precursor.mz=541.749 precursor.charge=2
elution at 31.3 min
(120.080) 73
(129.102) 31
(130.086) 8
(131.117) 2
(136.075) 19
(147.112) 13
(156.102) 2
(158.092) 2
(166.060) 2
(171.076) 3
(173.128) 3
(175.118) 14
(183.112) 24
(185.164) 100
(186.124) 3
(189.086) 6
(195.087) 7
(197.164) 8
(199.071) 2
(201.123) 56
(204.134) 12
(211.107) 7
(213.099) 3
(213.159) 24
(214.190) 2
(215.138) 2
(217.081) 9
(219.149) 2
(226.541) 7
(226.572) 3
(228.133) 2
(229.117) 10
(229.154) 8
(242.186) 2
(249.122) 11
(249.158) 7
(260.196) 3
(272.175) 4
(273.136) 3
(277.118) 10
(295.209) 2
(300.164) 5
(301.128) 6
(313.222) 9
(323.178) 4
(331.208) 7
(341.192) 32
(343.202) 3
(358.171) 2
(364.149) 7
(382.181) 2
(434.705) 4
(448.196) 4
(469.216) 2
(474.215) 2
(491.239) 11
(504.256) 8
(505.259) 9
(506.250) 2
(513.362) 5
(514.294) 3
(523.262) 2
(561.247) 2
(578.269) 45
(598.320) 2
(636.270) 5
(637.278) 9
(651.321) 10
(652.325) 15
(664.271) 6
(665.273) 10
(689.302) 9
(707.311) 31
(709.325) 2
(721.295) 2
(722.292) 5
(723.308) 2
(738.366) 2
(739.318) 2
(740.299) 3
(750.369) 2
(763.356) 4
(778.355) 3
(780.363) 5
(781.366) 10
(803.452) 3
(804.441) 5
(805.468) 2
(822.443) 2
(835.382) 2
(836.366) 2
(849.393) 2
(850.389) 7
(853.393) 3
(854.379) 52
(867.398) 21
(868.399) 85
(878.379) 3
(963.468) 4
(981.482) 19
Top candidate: EVFESC[+57.0215]GVR, secure, 99%
Molecular formula: C45H71N13O16S | Calculated monoisotopic mass: 1081.4862 Da | Explained intensity: 32% | Protein: Amidophosphoribosyltransferase (purF, H9UES0) | Neutral mass: 1081.483 Da
Peak annotations: F immonium at 120.080 | y1-NH3 at 158.092 | y1 at 175.118 | a2 at 201.123 | b2-H2O at 211.107 | b2 at 229.117 | y3 at 331.208 | b3-H2O at 358.171 | internal-FES at 364.149 | y4-NH3 at 474.215 | y4 at 491.239 | y5-NH3 at 561.247 | y5 at 578.269 | y6-H2O at 689.302 | y6 at 707.311 | y7-H2O at 836.366 | y7 at 854.379

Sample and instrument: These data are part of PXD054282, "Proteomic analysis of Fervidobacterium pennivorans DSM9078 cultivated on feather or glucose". The origin of the sample is Fervidobacterium pennivorans DSM 9078. The sample: strain: DSM 9078; genome: CP003260. Protein cleavage by trypsin. The mass spectrometer was Orbitrap Exploris 480.